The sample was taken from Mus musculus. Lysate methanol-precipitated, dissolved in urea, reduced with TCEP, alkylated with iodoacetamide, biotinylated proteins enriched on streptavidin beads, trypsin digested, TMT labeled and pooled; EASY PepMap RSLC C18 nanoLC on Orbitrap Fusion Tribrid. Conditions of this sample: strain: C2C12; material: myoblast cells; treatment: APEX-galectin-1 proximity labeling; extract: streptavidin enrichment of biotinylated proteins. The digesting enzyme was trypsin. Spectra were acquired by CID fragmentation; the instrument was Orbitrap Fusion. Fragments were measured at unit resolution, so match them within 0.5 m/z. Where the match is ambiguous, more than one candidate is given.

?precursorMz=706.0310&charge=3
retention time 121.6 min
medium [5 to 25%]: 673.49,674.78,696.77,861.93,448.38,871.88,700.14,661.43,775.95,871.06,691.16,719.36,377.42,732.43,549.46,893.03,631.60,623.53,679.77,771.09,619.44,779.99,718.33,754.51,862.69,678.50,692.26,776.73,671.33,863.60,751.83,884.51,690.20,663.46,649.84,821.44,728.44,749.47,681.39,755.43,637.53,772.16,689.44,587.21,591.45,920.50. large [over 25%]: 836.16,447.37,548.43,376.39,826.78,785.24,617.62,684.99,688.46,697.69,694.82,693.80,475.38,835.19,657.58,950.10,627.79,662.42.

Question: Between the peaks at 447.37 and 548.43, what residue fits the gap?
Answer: Peak-to-peak difference 101.06; matches threonine (T), residue mass 101.05.

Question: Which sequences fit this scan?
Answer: MSLDPADLTHDTTGLTAK(+229.16) - 99%

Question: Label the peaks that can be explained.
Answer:
- y2, 447.37
- y3, 548.43
- y1, 376.39
- b15^2, 785.24
- y11^2, 693.80
- y2+i, 448.38
- y4, 661.43
- b17^2, 871.06
- y1+i, 377.42
- y3+i, 549.46
- y15^2, 893.03
- y12^2, 751.83
- b14^2, 728.44
- y10^2, 637.53
- y7, 920.50

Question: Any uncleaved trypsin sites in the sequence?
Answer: No.